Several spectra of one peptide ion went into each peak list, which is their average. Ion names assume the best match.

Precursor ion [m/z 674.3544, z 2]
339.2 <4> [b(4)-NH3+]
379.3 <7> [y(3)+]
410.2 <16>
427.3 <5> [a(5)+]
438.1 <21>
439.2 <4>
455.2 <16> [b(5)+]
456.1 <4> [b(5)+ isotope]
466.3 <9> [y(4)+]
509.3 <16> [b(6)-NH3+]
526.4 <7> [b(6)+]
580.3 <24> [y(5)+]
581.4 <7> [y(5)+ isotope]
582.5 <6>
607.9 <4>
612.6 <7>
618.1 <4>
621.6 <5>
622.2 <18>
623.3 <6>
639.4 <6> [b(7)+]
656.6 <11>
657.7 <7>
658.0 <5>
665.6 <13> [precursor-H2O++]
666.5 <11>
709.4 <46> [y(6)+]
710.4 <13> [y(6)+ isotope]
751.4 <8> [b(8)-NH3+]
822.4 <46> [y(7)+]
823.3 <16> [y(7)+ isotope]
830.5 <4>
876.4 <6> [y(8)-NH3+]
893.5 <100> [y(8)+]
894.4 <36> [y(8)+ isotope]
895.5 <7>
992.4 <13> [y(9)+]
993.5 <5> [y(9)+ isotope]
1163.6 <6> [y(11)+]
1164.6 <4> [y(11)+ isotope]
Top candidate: LAGNVALENSGFR - 99%
Modifications: none
Calculated mass: 1346.6943 Da
Share of listed intensity explained: 75%
From protein: Catalase-peroxidase (katG, P13029)
Residues: 165-177
Organism: Escherichia coli
Order not shown by the fragments: L1-A2, G3-N4, G11-R13

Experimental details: Biological source: Escherichia coli. The experiment used CID for fragmentation. Fragment m/z values are accurate only to about 0.5.